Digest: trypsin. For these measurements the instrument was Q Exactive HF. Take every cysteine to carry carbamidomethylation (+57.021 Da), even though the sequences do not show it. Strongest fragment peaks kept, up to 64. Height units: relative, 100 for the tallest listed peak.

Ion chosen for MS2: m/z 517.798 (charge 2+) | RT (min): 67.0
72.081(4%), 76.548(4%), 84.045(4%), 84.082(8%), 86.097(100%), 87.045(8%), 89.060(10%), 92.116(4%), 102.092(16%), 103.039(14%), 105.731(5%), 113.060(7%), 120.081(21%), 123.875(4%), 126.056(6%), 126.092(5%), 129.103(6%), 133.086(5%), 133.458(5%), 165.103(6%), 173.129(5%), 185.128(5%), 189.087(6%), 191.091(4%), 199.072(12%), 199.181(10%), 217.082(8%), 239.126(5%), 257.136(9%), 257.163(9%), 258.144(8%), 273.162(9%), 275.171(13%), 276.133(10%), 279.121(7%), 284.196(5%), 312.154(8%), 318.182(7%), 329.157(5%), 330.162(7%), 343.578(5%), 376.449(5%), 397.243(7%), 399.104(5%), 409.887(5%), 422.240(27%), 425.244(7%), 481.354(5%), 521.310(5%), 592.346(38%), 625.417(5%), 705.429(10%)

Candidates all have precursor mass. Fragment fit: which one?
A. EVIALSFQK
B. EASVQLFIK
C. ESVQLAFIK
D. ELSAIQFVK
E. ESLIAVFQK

Best fit: E

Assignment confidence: firm, 99%
Peaks accounted for:
- y_2, 275.171
- y_3, 422.240
- y_4, 521.310
- y_5, 592.346
- y_6, 705.429
- b_2, 217.082
- b_3, 330.162
- y_1-H2O, 129.103
- y_2-H2O, 257.163
- y_2-NH3, 258.144
- b_2-H2O, 199.072
- b_3-H2O, 312.154
- b_4-H2O, 425.244
- a_2, 189.087
- IA internal, 185.128
- FQ internal, 276.133
- IAV internal, 284.196
- AVF internal, 318.182
- immonium V, 72.081
- immonium E-H2O, 84.045
- immonium K-NH3, 84.082
- immonium L/I, 86.097
- immonium F, 120.081